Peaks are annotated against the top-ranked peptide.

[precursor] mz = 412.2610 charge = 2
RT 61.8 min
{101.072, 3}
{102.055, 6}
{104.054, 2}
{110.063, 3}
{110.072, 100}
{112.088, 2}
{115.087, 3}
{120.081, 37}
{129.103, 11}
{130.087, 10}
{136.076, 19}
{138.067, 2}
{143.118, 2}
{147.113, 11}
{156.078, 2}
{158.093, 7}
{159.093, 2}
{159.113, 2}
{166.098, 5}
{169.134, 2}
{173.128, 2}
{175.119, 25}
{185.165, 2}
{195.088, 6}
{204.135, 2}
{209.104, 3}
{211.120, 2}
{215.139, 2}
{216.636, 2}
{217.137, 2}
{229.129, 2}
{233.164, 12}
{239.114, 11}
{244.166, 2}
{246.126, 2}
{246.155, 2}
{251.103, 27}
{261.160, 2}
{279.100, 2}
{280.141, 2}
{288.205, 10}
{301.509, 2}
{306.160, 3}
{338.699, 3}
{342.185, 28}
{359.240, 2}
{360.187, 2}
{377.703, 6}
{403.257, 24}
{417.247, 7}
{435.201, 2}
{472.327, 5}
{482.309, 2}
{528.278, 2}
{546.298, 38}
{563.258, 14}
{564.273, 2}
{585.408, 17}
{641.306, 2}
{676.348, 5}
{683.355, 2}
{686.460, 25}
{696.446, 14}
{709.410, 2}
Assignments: 110.072 -> imm(H); 112.088 -> imm(R-NH3); 158.093 -> y1-NH3+; 175.119 -> y1+; 211.120 -> a2+; 229.129 -> y2-NH3+; 239.114 -> b2+; 246.155 -> y2+; 359.240 -> y3+; 403.257 -> precursor-H2O++; 472.327 -> y4+; 585.408 -> y5+; 686.460 -> y6+
Suggested sequence: HTLLLAR
Confidence: near certain, 98%
Could also be: n/a
PTMs: none | Chemical formula: C37H66N12O9 | Calculated mass: 822.5076 Da | Explained intensity: 40% | Cleavages seen: 6 of 6 | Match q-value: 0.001 | Precursor neutral mass: 822.507 Da

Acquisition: The peptides result from digestion with trypsin. Spectra were recorded on Q Exactive using HCD fragmentation.